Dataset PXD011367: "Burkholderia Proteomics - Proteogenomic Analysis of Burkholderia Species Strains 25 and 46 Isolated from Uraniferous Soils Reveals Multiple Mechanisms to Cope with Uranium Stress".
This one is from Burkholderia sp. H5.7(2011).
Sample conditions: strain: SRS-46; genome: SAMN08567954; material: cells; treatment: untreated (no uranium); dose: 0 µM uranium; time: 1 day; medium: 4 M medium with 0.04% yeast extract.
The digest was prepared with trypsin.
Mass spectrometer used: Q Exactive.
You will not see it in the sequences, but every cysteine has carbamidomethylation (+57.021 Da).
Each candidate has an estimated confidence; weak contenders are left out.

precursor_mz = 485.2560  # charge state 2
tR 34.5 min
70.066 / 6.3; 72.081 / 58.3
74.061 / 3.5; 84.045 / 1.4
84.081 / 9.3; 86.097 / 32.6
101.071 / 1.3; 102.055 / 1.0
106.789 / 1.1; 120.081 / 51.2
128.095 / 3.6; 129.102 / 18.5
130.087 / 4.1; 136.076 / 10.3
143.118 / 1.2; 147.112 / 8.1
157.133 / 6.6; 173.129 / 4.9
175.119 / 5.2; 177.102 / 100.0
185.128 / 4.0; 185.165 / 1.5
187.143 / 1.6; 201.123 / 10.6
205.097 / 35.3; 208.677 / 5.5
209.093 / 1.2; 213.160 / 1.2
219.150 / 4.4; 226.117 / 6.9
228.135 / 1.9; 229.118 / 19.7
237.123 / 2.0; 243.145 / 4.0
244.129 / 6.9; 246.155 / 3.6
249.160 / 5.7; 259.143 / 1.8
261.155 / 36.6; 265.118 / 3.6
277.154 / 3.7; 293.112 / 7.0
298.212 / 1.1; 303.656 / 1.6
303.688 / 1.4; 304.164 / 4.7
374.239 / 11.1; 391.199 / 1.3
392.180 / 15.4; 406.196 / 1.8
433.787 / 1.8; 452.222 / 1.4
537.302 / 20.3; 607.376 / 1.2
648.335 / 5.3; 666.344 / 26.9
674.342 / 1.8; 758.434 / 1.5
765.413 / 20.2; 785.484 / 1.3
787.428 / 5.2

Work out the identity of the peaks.
72.081: Imm-V; 84.045: Imm-E-H2O; 84.081: Imm-K-NH3; 86.097: Imm-L/I; 102.055: Imm-E; 120.081: Imm-F; 129.102: y1-H2O; 130.087: y1-NH3; 136.076: Imm-Y; 147.112: y1; 177.102: a2; 201.123: internal VE-CO; 205.097: b2; 228.135: internal IN; 229.118: internal VE; 243.145: y2-H2O; 244.129: y2-NH3; 249.160: internal YI-CO; 261.155: y2; 265.118: internal EY-CO; 277.154: internal YI; 293.112: internal EY; 304.164: b3; 374.239: y3; 391.199: internal YIN; 392.180: internal VEY; 406.196: internal EYI; 537.302: y4; 648.335: y5-H2O; 666.344: y5; 765.413: y6

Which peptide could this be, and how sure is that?
GFVEYINK
ID confidence: 0.99

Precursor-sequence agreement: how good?
Calc. m/z 485.2556, error +0.7 ppm.